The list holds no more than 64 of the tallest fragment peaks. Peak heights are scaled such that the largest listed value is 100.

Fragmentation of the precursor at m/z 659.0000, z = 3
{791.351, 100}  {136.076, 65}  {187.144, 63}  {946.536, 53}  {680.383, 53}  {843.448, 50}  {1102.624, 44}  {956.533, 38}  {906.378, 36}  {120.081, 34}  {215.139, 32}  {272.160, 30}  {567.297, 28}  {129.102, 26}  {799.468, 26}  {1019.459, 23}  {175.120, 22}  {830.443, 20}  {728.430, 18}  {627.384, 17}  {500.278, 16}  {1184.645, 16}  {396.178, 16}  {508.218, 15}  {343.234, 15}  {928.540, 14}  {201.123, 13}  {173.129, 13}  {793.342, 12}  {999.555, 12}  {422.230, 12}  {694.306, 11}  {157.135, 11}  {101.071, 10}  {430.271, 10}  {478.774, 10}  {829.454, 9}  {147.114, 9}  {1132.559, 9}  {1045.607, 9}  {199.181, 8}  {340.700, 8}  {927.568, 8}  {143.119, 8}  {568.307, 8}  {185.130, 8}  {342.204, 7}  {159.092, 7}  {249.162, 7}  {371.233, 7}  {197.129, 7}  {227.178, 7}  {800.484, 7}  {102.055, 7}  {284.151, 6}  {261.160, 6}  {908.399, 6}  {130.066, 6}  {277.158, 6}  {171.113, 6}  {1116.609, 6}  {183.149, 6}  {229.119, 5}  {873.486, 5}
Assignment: NRPAQLYLIDPWSMDR
Assignment confidence: confident, 99%
Modified residues: none; Calculated mass: 1973.9782 Da; Explained intensity: 50%; Neutral mass: 1973.978 Da; Residues whose order the peaks leave open: N1-Q5, S13-D15
Matched peaks: 101.07 is imm(Q) | 136.08 is imm(Y) | 159.09 is imm(W) | 175.12 is y1+ | 199.18 is internal-LI-CO | 201.12 is internal-ID-CO | 227.18 is internal-LI | 229.12 is internal-ID | 284.15 is b5++ | 340.70 is b6++ | 342.20 is internal-LID | 396.18 is y6++ | 422.23 is b7++ | 478.77 is b8++ | 508.22 is y4+ | 567.30 is b5+ | 680.38 is b6+ | 694.31 is y5+ | 791.35 is y6+ | 843.45 is b7+ | 906.38 is y7+ | 928.54 is a8+ | 956.53 is b8+ | 1019.46 is y8+ | 1132.56 is y9+ | 1184.65 is b10+

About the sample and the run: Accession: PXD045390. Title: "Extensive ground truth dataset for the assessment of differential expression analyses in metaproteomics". Proteins were digested with trypsin. The instrument in this experiment was Orbitrap Exploris 480; ions were fragmented by HCD.